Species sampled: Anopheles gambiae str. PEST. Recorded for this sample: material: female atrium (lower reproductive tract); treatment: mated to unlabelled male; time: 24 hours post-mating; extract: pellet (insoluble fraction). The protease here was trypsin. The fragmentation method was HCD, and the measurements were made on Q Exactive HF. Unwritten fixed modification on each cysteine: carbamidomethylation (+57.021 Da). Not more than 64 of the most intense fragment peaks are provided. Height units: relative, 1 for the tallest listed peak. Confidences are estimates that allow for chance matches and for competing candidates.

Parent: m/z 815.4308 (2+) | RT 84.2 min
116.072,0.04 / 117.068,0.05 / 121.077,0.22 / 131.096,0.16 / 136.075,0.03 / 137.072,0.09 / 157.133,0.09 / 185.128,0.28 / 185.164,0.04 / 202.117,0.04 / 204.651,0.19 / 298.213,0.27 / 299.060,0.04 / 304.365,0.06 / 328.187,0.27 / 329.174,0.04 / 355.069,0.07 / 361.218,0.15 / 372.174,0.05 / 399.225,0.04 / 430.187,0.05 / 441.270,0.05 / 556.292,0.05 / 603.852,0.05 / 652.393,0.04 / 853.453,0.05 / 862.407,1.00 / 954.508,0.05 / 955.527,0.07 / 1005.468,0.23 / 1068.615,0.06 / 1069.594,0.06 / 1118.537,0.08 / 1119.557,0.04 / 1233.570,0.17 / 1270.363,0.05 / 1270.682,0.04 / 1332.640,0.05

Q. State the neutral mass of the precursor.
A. First m/z − 1.00728, then × 2: 1628.847 Da.

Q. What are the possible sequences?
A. AILVDLE[Methyl]PGTMDSVR - highly likely, 90%

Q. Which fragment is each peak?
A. 157.13 [a2] | 185.13 [b2] | 298.21 [b3] | 328.19 [int. LVD] | 361.22 [y3] | 372.17 [int. DLE[Methyl]] | 441.27 [int. ILVD] | 862.41 [y8] | 1005.47 [y9] | 1118.54 [y10] | 1233.57 [y11] | 1332.64 [y12]